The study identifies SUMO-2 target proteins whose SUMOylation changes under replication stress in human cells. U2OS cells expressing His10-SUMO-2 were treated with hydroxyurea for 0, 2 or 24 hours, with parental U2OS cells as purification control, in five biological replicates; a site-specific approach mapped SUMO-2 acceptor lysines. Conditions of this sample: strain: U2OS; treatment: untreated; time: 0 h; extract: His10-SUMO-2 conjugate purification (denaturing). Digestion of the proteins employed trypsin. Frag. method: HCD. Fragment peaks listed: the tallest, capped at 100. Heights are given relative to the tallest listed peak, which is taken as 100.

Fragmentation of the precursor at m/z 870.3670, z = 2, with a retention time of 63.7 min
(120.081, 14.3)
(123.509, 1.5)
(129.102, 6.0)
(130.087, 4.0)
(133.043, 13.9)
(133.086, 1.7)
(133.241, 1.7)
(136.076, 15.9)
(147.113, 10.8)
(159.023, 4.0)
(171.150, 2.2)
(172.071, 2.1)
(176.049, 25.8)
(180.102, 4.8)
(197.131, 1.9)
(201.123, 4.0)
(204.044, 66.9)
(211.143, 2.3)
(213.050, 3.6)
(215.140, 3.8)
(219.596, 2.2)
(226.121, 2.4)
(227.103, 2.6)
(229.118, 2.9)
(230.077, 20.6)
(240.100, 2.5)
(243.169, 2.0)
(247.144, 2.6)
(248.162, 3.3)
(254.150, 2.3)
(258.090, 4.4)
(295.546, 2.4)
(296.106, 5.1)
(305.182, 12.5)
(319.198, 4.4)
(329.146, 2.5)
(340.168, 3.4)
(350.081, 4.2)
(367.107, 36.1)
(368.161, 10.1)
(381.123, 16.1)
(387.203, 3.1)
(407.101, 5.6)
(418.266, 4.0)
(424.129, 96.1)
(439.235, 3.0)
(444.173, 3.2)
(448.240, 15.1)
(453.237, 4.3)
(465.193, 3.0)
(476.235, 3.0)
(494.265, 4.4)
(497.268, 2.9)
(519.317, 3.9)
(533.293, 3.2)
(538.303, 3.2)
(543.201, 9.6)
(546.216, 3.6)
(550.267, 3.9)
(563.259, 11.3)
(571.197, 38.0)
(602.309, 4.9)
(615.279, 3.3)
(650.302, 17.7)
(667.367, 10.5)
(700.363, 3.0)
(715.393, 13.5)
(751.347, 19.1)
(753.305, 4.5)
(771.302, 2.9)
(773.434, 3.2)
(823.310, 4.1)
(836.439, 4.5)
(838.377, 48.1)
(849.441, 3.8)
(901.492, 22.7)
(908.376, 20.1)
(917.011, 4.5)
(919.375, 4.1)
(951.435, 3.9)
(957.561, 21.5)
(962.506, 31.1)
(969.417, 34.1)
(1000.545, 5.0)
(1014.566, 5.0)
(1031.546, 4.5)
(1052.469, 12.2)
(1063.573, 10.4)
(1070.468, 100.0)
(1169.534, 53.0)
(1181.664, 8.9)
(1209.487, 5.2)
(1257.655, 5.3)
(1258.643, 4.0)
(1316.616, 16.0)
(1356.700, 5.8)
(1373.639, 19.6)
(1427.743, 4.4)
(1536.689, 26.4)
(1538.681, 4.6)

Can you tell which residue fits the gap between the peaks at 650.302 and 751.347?
They sit 101.045 apart, and that matches threonine (T) (residue mass 101.048).

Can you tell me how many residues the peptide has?
Number of residues: 15.

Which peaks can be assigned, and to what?
| m/z | ion |
|---|---|
| 147.113 | y1 +K |
| 248.162 | y2 +T |
| 319.198 | y3 +A |
| 448.240 | y4 +E |
| 650.302 | y6 +SD |
| 751.347 | y7 +T |
| 838.377 | y8 +S |
| 969.417 | y9 +M |
| 1070.468 | y10 +T |
| 1169.534 | y11 +V |
| 1316.616 | y12 +F |
| 1536.689 | y14 +YG |
| 204.044 | b1 +[Carbamyl]-C[Carbamidomethyl] |
| 367.107 | b2 +Y |
| 424.129 | b3 +G |
| 571.197 | b4 +F |
| 129.102 | y1-H2O |
| 130.087 | y1-NH3 |
| 753.305 | b6-H2O |
| 176.049 | a1 |
| 543.201 | a4 |
| 201.123 | internal VT |
| 247.144 | internal FV |
| 368.161 | internal YGF |
| 120.081 | immonium F |
| 133.043 | immonium C(cam) |
| 136.076 | immonium Y |

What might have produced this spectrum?
[Carbamyl]-C[Carbamidomethyl]YGFVTMSTSDEATK, 99%

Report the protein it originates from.
Scaffold attachment factor B2 (SAFB2, Q14151), residues 449 to 463.

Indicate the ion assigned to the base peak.
m/z 1070.468 is y10: the last 10 residues (TMSTSDEATK), charge 1+.

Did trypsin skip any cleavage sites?
None.

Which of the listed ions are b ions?
b1, b2, b3 and b4.